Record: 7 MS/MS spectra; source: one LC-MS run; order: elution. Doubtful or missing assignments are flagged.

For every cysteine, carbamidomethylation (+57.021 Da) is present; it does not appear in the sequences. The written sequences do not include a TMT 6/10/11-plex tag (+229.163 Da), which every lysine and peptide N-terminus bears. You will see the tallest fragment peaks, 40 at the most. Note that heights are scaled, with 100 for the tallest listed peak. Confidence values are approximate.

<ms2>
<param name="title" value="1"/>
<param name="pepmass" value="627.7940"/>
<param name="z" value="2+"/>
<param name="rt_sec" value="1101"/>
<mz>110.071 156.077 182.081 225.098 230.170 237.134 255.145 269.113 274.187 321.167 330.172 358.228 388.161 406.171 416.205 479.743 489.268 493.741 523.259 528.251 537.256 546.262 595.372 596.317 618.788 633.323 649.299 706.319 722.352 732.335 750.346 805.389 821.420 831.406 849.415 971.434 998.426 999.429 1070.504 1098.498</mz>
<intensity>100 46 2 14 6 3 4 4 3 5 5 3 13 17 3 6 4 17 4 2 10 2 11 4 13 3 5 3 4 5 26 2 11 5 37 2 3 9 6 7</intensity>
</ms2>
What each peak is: 182.08 = y1 +Y; 269.11 = y2 +S; 406.17 = y3 +H; 358.23 = b2 +GA; 489.27 = b3 +M; 649.30 = b4 +C; 750.35 = b5 +T; 849.42 = b6 +V; 493.74 = b7++ +H; 537.26 = b8++ +S; 388.16 = y3-H2O; 732.34 = b5-H2O; 831.41 = b6-H2O; 528.25 = b8-H2O++; 722.35 = a5; 821.42 = a6; 618.79 = precursor-H2O++; 225.10 = int(HS); 237.13 = int(VH); 110.07 = imm H; 230.17 = cleaved tag
ID: GAMCTVHSY
Match confidence: 99%

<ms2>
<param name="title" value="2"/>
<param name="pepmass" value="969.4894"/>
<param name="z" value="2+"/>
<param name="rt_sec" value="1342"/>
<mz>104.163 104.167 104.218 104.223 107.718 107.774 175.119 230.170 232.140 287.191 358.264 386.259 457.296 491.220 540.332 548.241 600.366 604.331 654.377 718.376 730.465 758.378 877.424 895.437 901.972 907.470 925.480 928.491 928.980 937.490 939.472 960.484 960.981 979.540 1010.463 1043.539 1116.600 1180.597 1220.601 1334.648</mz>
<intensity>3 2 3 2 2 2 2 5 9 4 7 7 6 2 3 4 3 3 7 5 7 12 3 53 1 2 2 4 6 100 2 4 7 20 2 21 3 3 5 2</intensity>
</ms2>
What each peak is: none
ID: no confident match

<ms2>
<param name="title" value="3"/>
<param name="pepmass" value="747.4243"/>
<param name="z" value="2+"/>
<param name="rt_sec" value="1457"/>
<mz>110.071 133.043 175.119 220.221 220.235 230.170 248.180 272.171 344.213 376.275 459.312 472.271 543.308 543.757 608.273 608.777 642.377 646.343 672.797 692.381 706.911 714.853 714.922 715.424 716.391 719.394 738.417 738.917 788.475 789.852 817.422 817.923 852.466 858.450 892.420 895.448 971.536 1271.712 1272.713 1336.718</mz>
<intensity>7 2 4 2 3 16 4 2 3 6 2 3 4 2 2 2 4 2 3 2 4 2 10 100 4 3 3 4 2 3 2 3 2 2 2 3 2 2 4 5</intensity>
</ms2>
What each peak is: 376.28 = y1 +K; 852.47 = y5; 344.21 = b1 +N; 472.27 = b2 +Q; 543.31 = b3 +A; 642.38 = b4 +V; 858.45 = b6 +SE; 971.54 = b7 +L; 459.31 = y2-CH4SO; 788.48 = y5-CH4SO; 715.42 = precursor-CH4SO++; 738.42 = precursor-H2O++; 230.17 = cleaved tag; 738.92 = precursor-H2O++ isotope
ID: NQAVSELM[Oxidation]K
Match confidence: 90%

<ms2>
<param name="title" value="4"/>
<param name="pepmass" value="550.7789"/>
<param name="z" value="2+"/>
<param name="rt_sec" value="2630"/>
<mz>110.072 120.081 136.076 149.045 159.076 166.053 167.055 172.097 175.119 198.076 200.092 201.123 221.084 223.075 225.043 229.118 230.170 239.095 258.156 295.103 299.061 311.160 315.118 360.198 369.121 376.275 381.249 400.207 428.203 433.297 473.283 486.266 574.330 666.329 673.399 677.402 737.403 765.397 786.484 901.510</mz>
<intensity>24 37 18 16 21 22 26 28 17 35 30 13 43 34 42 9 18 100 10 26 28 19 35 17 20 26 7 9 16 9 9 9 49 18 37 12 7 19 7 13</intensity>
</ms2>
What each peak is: 166.05 = y1 +M[Oxidation]; 223.08 = y2 +G; 666.33 = b4; 765.40 = b5 +V; 159.08 = y2-CH4SO; 737.40 = a5; 120.08 = imm F; 230.17 = cleaved tag
ID: SDFSVIGM[Oxidation]
Match confidence: 60%

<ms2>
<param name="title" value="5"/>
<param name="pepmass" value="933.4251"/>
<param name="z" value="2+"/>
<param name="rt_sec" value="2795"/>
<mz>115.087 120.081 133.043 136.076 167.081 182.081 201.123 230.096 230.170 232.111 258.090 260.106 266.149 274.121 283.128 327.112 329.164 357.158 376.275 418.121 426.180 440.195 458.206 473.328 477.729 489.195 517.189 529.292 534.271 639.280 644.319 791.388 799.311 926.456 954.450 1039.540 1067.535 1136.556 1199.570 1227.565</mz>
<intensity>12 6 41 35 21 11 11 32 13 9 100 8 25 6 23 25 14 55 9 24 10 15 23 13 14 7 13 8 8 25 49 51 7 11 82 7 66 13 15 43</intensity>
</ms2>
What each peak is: 182.08 = y1 +Y; 283.13 = y2 +T; 639.28 = y5 +PCV; 799.31 = y6 +C; 529.29 = b3 +NNA; 644.32 = b4 +D; 791.39 = b5 +F; 954.45 = b6 +Y; 1067.54 = b7 +I; 1227.57 = b8 +C; 926.46 = a6; 1039.54 = a7; 1199.57 = a8; 201.12 = int(VT); 230.10 = int(CP-CO); 232.11 = int(CV-CO); 258.09 = int(CP); 260.11 = int(CV); 274.12 = int(IC); 357.16 = int(PCV); 418.12 = int(CPC); 458.21 = int(PCVT); 517.19 = int(CPCV); 120.08 = imm F; 133.04 = imm C(cam); 136.08 = imm Y; 230.17 = cleaved tag
ID: NNADFYICPCVTY
Match confidence: 99%

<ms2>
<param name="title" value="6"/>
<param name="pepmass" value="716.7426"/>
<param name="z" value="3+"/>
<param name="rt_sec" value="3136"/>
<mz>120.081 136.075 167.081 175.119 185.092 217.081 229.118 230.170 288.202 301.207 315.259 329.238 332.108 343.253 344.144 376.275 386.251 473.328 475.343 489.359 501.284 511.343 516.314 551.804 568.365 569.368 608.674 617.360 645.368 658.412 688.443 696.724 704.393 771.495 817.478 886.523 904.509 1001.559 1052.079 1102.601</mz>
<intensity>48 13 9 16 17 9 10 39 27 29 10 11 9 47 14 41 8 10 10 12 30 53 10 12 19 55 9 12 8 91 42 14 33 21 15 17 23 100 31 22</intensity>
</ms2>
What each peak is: 376.28 = y1 +K; 658.41 = y4 +NPA; 886.52 = y6 +ID; 329.24 = b1 +V; 1001.56 = b8; 120.08 = imm F; 230.17 = cleaved tag
ID: VETVQGGTLFIDNPAK picked at isotope +1
Match confidence: 35%

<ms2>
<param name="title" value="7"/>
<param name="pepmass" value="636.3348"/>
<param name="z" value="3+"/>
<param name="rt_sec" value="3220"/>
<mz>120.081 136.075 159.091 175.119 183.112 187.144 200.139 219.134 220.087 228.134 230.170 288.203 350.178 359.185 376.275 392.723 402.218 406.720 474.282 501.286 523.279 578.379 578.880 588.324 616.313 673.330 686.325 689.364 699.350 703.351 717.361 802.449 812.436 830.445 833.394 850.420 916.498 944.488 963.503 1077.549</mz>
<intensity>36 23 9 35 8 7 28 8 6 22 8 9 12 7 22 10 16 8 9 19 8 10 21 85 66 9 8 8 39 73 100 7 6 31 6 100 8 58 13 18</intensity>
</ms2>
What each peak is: 175.12 = y1 +R; 288.20 = y2 +I; 474.28 = y3 +W; 588.32 = y4 +N; 703.35 = y5 +N[Deamidated]; 850.42 = y6 +F; 963.50 = y7 +I; 1077.55 = y8 +N; 402.22 = b2 +GD; 501.29 = b3 +V; 616.31 = b4 +D; 717.36 = b5 +T; 830.45 = b6 +L; 944.49 = b7 +N; 686.33 = y5-NH3; 833.39 = y6-NH3; 699.35 = b5-H2O; 812.44 = b6-H2O; 689.36 = a5; 802.45 = a6; 916.50 = a7; 200.14 = int(LN-CO); 228.13 = int(LN); 120.08 = imm F; 159.09 = imm W; 230.17 = cleaved tag
ID: GDVDTLNIFN[Deamidated]NWIR
Match confidence: 95%

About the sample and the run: Sample species: Oceanidesulfovibrio marinus. A sulfate-reducing bacterium isolated from deep-sea cold seep sediment was grown in sulfate-reducing medium with different added sulfur sources (sulfate, thiosulfate, sulfite, sulfide) or incubated in situ at a cold seep versus the laboratory, and its proteome was compared by TMT-labelled quantitative proteomics. The runs are high-pH reverse-phase fractions of a pooled TMT-labelled peptide mixture. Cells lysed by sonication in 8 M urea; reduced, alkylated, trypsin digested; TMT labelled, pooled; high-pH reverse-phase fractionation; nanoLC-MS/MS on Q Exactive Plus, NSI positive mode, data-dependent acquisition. Conditions of this sample: run type: fraction series; strain: CS1; material: cells. The digest was prepared with trypsin. Tandem mass spectra were obtained on Q Exactive Plus by means of HCD fragmentation.